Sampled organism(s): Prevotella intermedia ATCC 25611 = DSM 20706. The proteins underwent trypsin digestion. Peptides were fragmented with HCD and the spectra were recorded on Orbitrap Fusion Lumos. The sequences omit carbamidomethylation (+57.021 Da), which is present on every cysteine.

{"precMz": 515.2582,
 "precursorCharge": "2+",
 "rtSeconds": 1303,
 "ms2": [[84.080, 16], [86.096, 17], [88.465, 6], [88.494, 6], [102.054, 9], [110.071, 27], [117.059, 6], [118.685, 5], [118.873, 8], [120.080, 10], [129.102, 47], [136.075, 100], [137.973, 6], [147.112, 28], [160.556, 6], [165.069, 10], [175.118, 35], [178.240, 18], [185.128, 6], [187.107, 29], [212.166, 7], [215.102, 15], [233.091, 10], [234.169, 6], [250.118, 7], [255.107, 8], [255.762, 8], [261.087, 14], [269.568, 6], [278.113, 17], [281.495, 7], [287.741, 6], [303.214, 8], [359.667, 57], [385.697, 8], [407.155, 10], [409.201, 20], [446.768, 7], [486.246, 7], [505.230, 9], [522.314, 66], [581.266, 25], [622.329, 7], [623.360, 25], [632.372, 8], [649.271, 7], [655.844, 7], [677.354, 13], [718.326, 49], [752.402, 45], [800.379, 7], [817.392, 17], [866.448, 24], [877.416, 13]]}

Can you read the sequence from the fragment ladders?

The precursor is at m/z 515.2582, its charge is 2+, and its neutral mass is 1028.502 Da.

Here is the y series, read from the C-terminus and starting from water plus a proton (19.018):
y1 175.118: +156.100 = R
y(n) 522.314: +347.196 = a gap, not read here
y(n) 623.360: +101.046 = T
y(n) 752.402: +129.042 = E
y(n) 866.448: +114.046 = N
Last y ion to MH+: 163.06 = Y

The b series goes from the N-terminus, and its starting value is a proton (1.007):
b2 278.113: +277.106 = a gap that could be N + Y
b3 407.155: +129.042 = E

What the steps support is YNET(347.196 Da)R; they leave the rest open.

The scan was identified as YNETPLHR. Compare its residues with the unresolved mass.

PLH accounts for the 347.196 gap (calc. 347.196).
Total: 1028.504 Da calculated, 1028.502 Da from the precursor.

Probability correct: 99%
Assignments:
136.08: Imm-Y
522.31: y4
752.40: y6
175.12: y1
110.07: Imm-H
623.36: y5
866.45: y7
86.10: Imm-L/I
278.11: b2
261.09: b2-NH3
407.16: b3
102.05: Imm-E
250.12: a2